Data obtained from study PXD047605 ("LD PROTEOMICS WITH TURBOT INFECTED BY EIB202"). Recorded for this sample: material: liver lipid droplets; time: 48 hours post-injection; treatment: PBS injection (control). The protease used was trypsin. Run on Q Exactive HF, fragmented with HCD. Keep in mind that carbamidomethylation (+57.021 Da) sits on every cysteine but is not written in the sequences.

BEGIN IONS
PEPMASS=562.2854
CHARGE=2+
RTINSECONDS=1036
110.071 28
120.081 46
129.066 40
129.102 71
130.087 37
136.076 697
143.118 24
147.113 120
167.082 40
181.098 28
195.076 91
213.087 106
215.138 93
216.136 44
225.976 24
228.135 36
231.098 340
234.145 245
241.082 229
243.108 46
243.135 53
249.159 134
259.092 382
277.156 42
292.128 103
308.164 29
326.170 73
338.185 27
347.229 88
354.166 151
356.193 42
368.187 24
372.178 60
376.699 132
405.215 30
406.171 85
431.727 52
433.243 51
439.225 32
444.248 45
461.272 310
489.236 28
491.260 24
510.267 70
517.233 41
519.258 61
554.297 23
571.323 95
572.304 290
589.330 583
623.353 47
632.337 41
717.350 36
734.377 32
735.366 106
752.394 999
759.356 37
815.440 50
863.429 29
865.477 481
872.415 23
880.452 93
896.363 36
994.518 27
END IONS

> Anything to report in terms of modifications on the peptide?
No modifications to list.

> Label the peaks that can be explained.
147.113 y1 +K
234.145 y2 +S
347.229 y3 +L
461.272 y4 +N
589.330 y5 +Q
752.394 y6 +Y
376.699 y6²⁺
865.477 y7 +L
433.243 y7²⁺
994.518 y8 +E
259.092 b2 +EE
372.178 b3 +L
129.102 y1-H2O
130.087 y1-NH3
216.136 y2-H2O
444.248 y4-NH3
571.323 y5-H2O
572.304 y5-NH3
734.377 y6-H2O
735.366 y6-NH3
368.187 y6-NH3²⁺
241.082 b2-H2O
354.166 b3-H2O
517.233 b4-H2O
872.415 b7-H2O
231.098 a2
215.138 int. EL-CO
228.135 int. NL
243.108 int. QN
243.135 int. EL
249.159 int. LY-CO
277.156 int. LY
292.128 int. YQ
356.193 int. QNL
405.215 int. LYQ
406.171 int. YQN
519.258 int. LYQN
136.076 Imm-Y

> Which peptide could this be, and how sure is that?
EELYQNLSK
Confidence: high

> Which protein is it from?
Spectrin alpha chain, non-erythrocytic 1 (F2P81_016416, A0A6A4SL42), residues 2468 to 2476; number of other genes with the same peptide: 2.

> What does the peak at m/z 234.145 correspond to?
Identity of m/z 234.145: y2 - the last 2 residues (SK), charge 1+.

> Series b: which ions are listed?
b2 and b3.

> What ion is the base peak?
The signal at m/z 752.394 corresponds to y6, namely the last 6 residues (YQNLSK), charge 1+.